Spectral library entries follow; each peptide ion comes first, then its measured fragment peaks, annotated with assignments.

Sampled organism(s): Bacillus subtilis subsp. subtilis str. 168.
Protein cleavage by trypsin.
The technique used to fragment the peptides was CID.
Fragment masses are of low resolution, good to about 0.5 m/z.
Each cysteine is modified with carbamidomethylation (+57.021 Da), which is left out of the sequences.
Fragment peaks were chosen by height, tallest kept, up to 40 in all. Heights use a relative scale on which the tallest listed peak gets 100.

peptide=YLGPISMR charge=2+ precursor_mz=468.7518
136.1 3
185.1 4
213.1 5
214.1 5
249.1 36 a2
277.1 23 b2
306.1 6
329.1 8
330.6 5
334.2 5 b3
362.6 6
393.2 4 y3
410.6 2
411.4 13
437.2 13
438.2 3
440.3 4
447.5 2
450.4 6
451.3 3
459.5 29
460.2 4
481.2 2
499.3 6
542.5 5
544.4 2 b5
550.3 4
588.5 3
603.3 10 y5
607.3 12
608.4 4
630.4 4
660.4 100 y6
722.4 20
723.4 11
724.4 22
751.4 3
761.3 2
773.6 2
790.5 3
Probability: 99%

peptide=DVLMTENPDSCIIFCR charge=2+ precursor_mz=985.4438
317.2 10 y2-H2O
335.2 8 y2
427.2 8
482.2 46 y3
483.4 7 y3 isotope
540.3 8
595.4 20 y4
671.4 10 b6-H2O
701.5 9
708.5 11 y5
740.4 11
785.4 11 b7-H2O
786.5 8
798.6 12
803.5 16 b7
822.1 22 y13++
868.6 10 y6
869.6 12 y14-H2O++
878.6 20 y14++
917.7 7
950.6 29
951.7 9
955.6 10 y7
967.7 37
968.6 54
969.6 12
1167.6 100 y9
1168.6 43 y9 isotope
1281.7 38 y10
1282.7 24 y10 isotope
1357.8 8 b12-H2O
1375.7 9 b12
1410.8 10 y11
1411.8 8 y11 isotope
1471.8 9 b13-NH3
1488.7 28 b13
1489.7 13 b13 isotope
1511.8 14 y12
1512.7 9 y12 isotope
1635.8 9 b14
Probability: 99%